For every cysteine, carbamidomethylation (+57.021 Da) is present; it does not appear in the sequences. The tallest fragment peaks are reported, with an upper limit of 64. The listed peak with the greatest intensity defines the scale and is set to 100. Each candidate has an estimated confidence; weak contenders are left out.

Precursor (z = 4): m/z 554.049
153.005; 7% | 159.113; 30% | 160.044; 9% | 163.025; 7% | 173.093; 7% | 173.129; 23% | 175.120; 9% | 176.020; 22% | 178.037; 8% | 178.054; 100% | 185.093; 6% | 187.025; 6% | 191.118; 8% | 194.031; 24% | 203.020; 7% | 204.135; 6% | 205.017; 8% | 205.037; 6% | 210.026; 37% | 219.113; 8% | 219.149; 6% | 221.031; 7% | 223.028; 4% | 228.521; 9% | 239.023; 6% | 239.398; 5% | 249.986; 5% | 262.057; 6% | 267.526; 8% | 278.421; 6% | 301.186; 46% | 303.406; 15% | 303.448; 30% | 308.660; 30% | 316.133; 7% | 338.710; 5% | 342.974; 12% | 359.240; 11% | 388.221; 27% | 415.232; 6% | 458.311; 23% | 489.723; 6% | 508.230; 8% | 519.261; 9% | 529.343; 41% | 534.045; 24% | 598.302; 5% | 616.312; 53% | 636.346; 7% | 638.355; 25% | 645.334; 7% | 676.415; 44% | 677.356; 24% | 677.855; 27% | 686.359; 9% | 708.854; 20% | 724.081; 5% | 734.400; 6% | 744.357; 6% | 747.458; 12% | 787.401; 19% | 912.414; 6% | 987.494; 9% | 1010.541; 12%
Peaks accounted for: [(204.135, "y2"), (301.186, "y3"), (388.221, "y4"), (519.261, "y5"), (616.312, "y6"), (308.660, "y6^2+"), (219.113, "b2"), (1010.541, "b9"), (686.359, "b12^2+"), (598.302, "y6-H2O"), (677.356, "b12-H2O^2+"), (191.118, "a2"), (316.133, "int PMS"), (677.855, "b12-H2O^2+ isotope")]
Top candidate: FAIKPQSTHPYTLIPMSPGK
Match probability: 0.90
Chemical formula: C103H161N25O27S
Bond coverage: 8 of 19
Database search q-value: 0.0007
Protein: Msl-2, isoform A (Dvir\msl-2, B4LSG7)
Organism: Drosophila virilis
Neutral mass: 2212.167 Da
Order taken from the database: F1-A2, I3-H9, P10-T12, G19-K20

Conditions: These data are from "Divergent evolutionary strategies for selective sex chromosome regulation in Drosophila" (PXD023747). The sample material stems from Drosophila virilis. Recorded for this sample: treatment: FLAG pull-down of MSL2vir-FLAG; extract: anti-FLAG affinity purification, on-bead tryptic digest. The sample was digested using trypsin. The measurements used Q Exactive HF as the mass spectrometer and HCD for fragmentation.